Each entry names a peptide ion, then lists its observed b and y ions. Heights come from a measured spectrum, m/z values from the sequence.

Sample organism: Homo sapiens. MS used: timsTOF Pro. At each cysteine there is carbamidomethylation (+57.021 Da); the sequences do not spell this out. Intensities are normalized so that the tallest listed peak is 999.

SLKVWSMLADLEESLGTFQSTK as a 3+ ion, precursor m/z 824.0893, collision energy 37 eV
335.193, 999 [y3]
463.251, 823 [y4]
508.784, 576 [b9^2+]
566.297, 839 [b10^2+]
610.320, 519 [y5]
614.366, 695 [b5]
687.360, 871 [b12^2+]
701.398, 543 [b6]
711.367, 663 [y6]
768.389, 999 [y7]
832.439, 767 [b7]
881.473, 512 [y8]
945.523, 192 [b8]
968.505, 72 [y9]
1016.560, 448 [b9]
1021.991, 471 [y18^2+]
1071.525, 296 [y19^2+]
1097.547, 496 [y10]
1131.587, 296 [b10]
1226.590, 152 [y11]
1244.671, 536 [b11]
1339.674, 320 [y12]

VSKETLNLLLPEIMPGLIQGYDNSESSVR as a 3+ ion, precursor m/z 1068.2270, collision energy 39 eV
443.256, 999 [b8^2+]
545.293, 653 [b5]
811.394, 746 [y15^2+]
876.915, 539 [y16^2+]
893.396, 440 [y8]
925.029, 773 [b17^2+]
1045.600, 686 [b19^2+]
1046.504, 420 [y19^2+]
1056.459, 320 [y9]
1103.046, 426 [y20^2+]
1111.672, 500 [b10]
1113.481, 480 [y10]
1337.767, 333 [b12]
1450.852, 586 [b13]

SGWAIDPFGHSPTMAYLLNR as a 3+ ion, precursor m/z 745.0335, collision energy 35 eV
331.140, 487 [b3]
402.177, 649 [b4]
402.246, 675 [y3]
515.261, 435 [b5]
515.330, 688 [y4]
583.305, 545 [y10^2+]
630.288, 389 [b6]
651.835, 694 [y11^2+]
678.393, 402 [y5]
749.430, 58 [y6]
753.880, 435 [y13^2+]
802.406, 999 [y14^2+]
859.885, 720 [b16^2+]
859.920, 578 [y15^2+]
880.471, 564 [y7]
916.462, 986 [y16^2+]
951.980, 324 [y17^2+]
981.519, 246 [y8]
1045.020, 357 [y18^2+]
1078.571, 266 [y9]
1165.603, 234 [y10]

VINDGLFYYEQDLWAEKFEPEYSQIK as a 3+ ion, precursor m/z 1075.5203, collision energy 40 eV
327.203, 524 [b3]
388.255, 175 [y3]
442.230, 333 [b4]
475.287, 339 [y4]
499.251, 792 [b5]
612.335, 999 [b6]
734.870, 551 [y12^2+]
759.404, 453 [b7]
827.909, 502 [y13^2+]
864.446, 262 [y7]
922.467, 371 [b8]
941.965, 306 [y15^2+]
993.489, 600 [y8]
1005.994, 399 [y16^2+]
1070.515, 677 [y17^2+]
1085.530, 399 [b9]
1116.536, 120 [b18^2+]
1140.557, 410 [y9]
1152.047, 557 [y18^2+]
1214.573, 262 [b10]
1229.584, 207 [b20^2+]
1233.579, 540 [y19^2+]
1307.113, 410 [y20^2+]
1392.166, 322 [y22^2+]
1449.679, 333 [y23^2+]
1457.658, 382 [b12]
1506.701, 224 [y24^2+]

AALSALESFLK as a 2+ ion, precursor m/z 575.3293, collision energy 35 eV
260.197, 895 [y2]
407.265, 843 [y3]
494.297, 677 [y4]
623.340, 354 [y5]
736.424, 364 [y6]
807.461, 458 [y7]
894.493, 999 [y8]
1007.577, 853 [y9]

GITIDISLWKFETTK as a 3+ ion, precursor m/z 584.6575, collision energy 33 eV
272.160, 577 [b3]
385.245, 86 [b4]
570.308, 922 [y9^2+]
684.364, 999 [y11^2+]
740.906, 874 [y12^2+]
753.414, 442 [y6]
791.430, 557 [y13^2+]
813.472, 759 [b8]
939.493, 317 [y7]
1052.578, 557 [y8]
1139.609, 797 [y9]
1367.721, 500 [y11]

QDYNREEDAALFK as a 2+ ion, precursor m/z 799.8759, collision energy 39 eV
244.093, 999 [b2]
294.181, 744 [y2]
407.265, 71 [y3]
478.302, 475 [y4]
549.340, 567 [y5]
664.366, 397 [y6]
922.452, 390 [y8]
935.385, 71 [b7]
1050.412, 354 [b8]
1121.449, 298 [b9]
1192.487, 312 [b10]
1305.571, 177 [b11]